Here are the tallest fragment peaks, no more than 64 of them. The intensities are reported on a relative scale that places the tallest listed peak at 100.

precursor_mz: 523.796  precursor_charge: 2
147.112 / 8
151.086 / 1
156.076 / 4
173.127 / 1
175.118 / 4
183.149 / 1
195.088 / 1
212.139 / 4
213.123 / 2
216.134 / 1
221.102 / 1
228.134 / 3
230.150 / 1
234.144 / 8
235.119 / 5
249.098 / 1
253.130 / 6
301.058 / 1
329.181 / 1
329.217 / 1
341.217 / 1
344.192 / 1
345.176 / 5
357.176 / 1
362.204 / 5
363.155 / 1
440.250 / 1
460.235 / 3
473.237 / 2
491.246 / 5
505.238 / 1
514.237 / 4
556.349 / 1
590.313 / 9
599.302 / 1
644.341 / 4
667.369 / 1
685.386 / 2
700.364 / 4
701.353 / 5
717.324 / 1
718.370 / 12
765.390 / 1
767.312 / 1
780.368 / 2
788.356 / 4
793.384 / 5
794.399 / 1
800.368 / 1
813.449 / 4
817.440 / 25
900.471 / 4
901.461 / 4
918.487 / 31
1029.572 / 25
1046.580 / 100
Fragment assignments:
y1	147.112
y2	234.144
y3	362.204
y4	491.246
y5	590.313
y6	718.370
y7	817.440
y8	918.487
b2	230.150
b3	329.217
b5	556.349
b6	685.386
b7	813.449
b8	900.471
y2-H2O	216.134
y3-H2O	344.192
y3-NH3	345.176
y4-H2O	473.237
y6-H2O	700.364
y8-NH3	901.461
b2-H2O	212.139
b2-NH3	213.123
b4-NH3	440.250
precursor	1046.580
internal VQ	228.134
internal TVQ	329.181
internal QVE	357.176
Sequence: KTVQVEQSK (prob. 0.99)
Modifications: none | Calculated mass: 1045.5768 Da | Bonds covered: 8 of 8 | Source protein: Septin-7 (SEPTIN7, Q16181) | Species: Homo sapiens | Measured neutral mass: 1045.577 Da | Residues the ladder does not order: none

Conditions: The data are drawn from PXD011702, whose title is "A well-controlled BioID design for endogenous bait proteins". Taxon: Homo sapiens. Conditions of this sample: strain: HCT116; material: cells; treatment: doxorubicin and biotin; dose: doxorubicin 1 µM; biotin 50 µM; time: 24 h; medium: McCoy's 5A with dialyzed FBS; extract: streptavidin enrichment of biotinylated proteins. The peptides come from proteins digested with trypsin. The data come from Q Exactive. Fragment m/z values are singly charged equivalents where a charge could be assigned, and as recorded otherwise.